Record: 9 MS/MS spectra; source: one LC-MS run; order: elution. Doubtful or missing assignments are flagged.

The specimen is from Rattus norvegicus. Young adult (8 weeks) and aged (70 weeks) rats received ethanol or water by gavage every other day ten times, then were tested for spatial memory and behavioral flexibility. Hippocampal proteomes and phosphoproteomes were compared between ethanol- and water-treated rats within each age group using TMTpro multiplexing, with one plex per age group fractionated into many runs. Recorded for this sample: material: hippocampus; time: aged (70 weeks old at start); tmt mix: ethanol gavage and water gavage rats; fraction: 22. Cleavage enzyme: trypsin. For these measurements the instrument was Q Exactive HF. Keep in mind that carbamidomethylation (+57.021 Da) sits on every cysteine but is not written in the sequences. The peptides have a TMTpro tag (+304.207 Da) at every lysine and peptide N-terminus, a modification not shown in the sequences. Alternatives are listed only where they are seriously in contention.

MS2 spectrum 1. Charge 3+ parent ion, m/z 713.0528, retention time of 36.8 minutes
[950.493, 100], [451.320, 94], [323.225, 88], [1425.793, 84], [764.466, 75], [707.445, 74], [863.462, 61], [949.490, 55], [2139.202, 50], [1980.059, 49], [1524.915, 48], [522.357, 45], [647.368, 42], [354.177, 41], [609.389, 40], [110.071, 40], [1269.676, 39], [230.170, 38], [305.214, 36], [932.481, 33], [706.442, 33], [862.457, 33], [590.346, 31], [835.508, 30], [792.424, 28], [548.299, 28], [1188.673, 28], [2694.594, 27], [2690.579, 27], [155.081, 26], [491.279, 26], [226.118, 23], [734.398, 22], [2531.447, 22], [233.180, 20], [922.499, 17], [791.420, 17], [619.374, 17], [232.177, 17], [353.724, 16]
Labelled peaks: 451.320 y1 +K; 522.357 y2 +A; 609.389 y3 +S; 706.442 y4 +P; 353.724 y4^2; 491.279 b2 +GE; 590.346 b3 +V; 647.368 b4 +G; 734.398 b5 +S; 791.420 b6 +G; 862.457 b7 +A; 949.490 b8 +S; 619.374 a4; 226.118 int. PGA; 305.214 tag ion
Candidate: GEVGSGASPGAQ(+0.98)AGPSAK - 75%; or GEVGSGASPGAQAGPSAK isolated at M+1 - 15%
Deamidation and a 13C precursor both add about 1 Da.

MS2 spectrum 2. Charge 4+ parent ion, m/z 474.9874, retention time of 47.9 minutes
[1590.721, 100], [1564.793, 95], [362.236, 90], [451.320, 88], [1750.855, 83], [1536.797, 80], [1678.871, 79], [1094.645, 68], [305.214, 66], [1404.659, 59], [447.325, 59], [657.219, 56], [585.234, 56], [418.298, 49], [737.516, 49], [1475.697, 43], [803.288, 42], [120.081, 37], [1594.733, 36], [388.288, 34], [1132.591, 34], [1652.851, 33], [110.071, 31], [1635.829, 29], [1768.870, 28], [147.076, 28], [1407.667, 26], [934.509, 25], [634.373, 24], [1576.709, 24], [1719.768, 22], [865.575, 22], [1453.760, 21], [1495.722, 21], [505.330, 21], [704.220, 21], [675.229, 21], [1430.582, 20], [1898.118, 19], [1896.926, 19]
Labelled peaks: no assignments
Candidate: unassigned

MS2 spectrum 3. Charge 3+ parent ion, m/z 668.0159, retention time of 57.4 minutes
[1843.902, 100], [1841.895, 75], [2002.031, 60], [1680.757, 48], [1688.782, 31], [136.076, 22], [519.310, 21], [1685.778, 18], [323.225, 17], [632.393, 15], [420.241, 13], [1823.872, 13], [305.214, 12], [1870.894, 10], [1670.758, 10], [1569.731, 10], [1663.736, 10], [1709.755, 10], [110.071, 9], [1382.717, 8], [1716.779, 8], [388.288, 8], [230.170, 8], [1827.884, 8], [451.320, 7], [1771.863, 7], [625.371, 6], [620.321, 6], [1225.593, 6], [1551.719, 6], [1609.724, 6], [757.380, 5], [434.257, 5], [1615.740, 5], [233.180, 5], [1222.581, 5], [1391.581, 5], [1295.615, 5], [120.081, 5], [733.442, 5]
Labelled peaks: 451.320 y1 +K; 1382.717 y8; 434.257 b1 +E; 620.321 b3 +GE; 757.380 b4 +H; 1551.719 b10; 2002.031 precursor; 110.071 immonium H; 305.214 tag ion
Candidate: EGEHMINWVEK plus a sodium ion in place of a proton (+21.982 Da), site not determined - 25%

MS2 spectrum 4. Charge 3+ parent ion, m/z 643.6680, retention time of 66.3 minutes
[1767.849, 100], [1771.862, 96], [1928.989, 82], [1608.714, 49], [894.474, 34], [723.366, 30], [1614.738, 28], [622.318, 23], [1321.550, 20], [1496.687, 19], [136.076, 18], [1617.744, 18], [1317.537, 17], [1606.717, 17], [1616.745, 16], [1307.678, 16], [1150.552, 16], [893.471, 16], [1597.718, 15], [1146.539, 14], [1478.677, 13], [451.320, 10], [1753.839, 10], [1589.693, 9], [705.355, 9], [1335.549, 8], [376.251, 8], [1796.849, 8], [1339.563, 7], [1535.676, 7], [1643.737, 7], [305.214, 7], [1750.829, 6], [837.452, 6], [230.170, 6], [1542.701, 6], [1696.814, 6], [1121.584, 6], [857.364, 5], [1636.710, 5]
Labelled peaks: 451.320 y1 +K; 1307.678 y9; 376.251 b1 +A; 622.318 b3 +MD; 723.366 b4 +T; 893.471 b6 +LG; 1478.677 b11; 705.355 b4-18; 1928.989 precursor; 136.076 immonium Y; 305.214 tag ion
Candidate: AMDTLGVEYGDK and a sodium ion in place of a proton (+21.982 Da), position not fixed by the fragments - 40%

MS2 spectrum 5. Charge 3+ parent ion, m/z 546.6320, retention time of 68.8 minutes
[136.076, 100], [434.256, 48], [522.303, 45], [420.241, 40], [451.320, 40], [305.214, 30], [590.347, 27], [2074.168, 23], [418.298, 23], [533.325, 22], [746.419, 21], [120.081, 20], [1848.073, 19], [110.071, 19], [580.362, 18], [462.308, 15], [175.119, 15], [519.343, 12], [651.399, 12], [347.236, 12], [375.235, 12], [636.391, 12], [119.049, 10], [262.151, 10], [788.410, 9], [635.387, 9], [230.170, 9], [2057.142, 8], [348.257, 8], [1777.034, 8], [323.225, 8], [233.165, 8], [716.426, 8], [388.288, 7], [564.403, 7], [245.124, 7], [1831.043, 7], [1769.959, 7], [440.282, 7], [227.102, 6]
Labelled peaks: 175.119 y1 +R; 262.151 y2 +S; 375.235 y3 +I; 522.303 y4 +F; 635.387 y5 +I; 420.241 b1 +D; 533.325 b2 +L; 590.347 b3 +G; 788.410 b5 +T(-18.01)D; 245.124 y2-17; 746.419 y6-17; 120.081 immonium F; 305.214 tag ion
Candidate: DLGT(-18.01)DSQIFISR - 40%; or DLGTD(-18.01)SQIFISR - 25%; or DLGTDS(-18.01)QIFISR - 20%
Too few site-determining ions to place the modification firmly.

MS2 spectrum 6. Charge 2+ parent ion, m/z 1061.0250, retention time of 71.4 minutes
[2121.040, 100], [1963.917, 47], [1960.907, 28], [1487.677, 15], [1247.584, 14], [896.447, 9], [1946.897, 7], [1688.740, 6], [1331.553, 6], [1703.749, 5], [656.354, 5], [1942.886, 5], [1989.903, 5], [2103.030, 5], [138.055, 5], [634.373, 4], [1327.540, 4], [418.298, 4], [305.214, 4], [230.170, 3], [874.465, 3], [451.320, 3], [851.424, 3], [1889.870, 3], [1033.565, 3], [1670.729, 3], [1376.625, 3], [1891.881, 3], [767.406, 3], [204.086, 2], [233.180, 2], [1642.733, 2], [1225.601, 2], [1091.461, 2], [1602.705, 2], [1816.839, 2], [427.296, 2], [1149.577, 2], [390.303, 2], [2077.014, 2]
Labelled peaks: 451.320 y1 +K; 874.465 y4 +EYM; 1487.677 y9; 1602.705 y10 +D; 1703.749 y11 +T; 418.298 b1 +L; 634.373 b3 +TD; 1247.584 b8; 1376.625 b9 +E; 1670.729 b11 +YM; 390.303 a1; 1642.733 a11; 2121.040 precursor; 305.214 tag ion
Candidate: LTDSQNFDEYMK with a sodium ion in place of a proton (+21.982 Da) (unlocalised) - 90%

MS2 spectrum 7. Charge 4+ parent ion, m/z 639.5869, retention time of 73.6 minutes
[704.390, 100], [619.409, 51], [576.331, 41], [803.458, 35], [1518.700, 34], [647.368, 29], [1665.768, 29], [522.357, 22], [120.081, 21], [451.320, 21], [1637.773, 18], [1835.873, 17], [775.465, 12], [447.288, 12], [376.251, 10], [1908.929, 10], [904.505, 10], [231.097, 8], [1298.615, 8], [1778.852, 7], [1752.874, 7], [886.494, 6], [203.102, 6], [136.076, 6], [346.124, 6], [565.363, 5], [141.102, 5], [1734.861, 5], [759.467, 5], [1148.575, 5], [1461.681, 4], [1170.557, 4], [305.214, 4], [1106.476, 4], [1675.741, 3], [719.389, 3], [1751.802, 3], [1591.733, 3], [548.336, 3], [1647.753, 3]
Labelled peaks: 451.320 y1 +K; 522.357 y2 +A; 619.409 y3 +P; 1752.874 y13; 376.251 b1 +A; 447.288 b2 +A; 576.331 b3 +E; 647.368 b4 +A; 704.390 b5 +G; 803.458 b6 +V; 904.505 b7 +T; 1170.557 b9 +ED(+21.98); 1298.615 b10 +Q; 1461.681 b11 +Y; 1518.700 b12 +G; 1665.768 b13 +F; 1778.852 b14 +L; 1835.873 b15 +G; 759.467 y5-18; 1734.861 y13-18; 886.494 b7-18; 1647.753 b13-18; 548.336 a3; 775.465 a6; 1637.773 a13; 203.102 int. TE-28; 231.097 int. TE; 120.081 immonium F; 136.076 immonium Y; 305.214 tag ion
Candidate: AAEAGVTEDQYGFLGTPAK with a sodium ion in place of a proton (+21.982 Da) (unlocalised) - 90%

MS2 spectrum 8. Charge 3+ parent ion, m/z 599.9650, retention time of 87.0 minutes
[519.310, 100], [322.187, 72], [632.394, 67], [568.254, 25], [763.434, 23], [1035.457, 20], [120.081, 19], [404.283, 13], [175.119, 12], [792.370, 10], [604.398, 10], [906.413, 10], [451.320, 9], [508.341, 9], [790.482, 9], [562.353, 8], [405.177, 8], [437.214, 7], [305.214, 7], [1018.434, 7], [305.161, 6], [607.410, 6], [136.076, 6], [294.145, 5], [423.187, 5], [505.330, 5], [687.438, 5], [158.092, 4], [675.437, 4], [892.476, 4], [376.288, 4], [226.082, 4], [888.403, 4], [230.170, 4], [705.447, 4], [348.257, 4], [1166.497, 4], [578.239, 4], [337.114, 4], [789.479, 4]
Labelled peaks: 175.119 y1 +R; 322.187 y2 +F; 437.214 y3 +D; 568.254 y4 +M; 906.413 y7 +N(-17.03)QI; 1035.457 y8 +E; 1166.497 y9 +M; 404.283 b1 +V; 519.310 b2 +D; 632.394 b3 +I; 763.434 b4 +M; 892.476 b5 +E; 158.092 y1-17; 305.161 y2-17; 792.370 y6-17; 888.403 y7-18; 1018.434 y8-17; 376.288 a1; 604.398 a3; 226.082 int. N(-17.03)Q; 120.081 immonium F; 305.214 tag ion
Candidate: VDIMEN(-17.03)QIMDFR - 45%; or VDIMENQ(-17.03)IMDFR - 30%
Too few site-determining ions to place the modification firmly.

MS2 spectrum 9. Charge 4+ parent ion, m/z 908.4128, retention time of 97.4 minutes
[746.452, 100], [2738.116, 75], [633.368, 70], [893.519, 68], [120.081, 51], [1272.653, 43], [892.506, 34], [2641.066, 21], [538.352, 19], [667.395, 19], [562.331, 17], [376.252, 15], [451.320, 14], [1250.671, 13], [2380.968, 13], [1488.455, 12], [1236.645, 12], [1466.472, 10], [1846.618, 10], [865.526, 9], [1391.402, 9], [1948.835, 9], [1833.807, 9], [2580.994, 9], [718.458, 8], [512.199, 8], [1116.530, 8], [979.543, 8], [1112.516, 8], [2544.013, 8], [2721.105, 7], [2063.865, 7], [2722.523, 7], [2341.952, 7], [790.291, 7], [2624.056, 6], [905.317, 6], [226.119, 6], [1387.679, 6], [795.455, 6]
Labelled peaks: 451.320 y1 +K; 538.352 y2 +S; 667.395 y3 +E; 795.455 y4 +Q; 892.506 y5 +P; 1250.671 y8 +PFN; 1833.807 y13; 1948.835 y14 +D; 2063.865 y15 +D; 2341.952 y17 +DY; 2544.013 y19 +SD; 2641.066 y20 +P; 2738.116 y21 +P; 376.252 b1 +A; 562.331 b2 +W; 633.368 b3 +A; 746.452 b4 +L; 893.519 b5 +F; 2380.968 b18; 2624.056 y20-17; 2721.105 b21-18; 718.458 a4; 865.526 a5; 226.119 int. PQ; 512.199 int. PPSDD; 120.081 immonium F
Candidate: AWALFPPSDDYDDTDDDDPFNPQESK with a sodium ion in place of a proton (+21.982 Da) (unlocalised) - 90%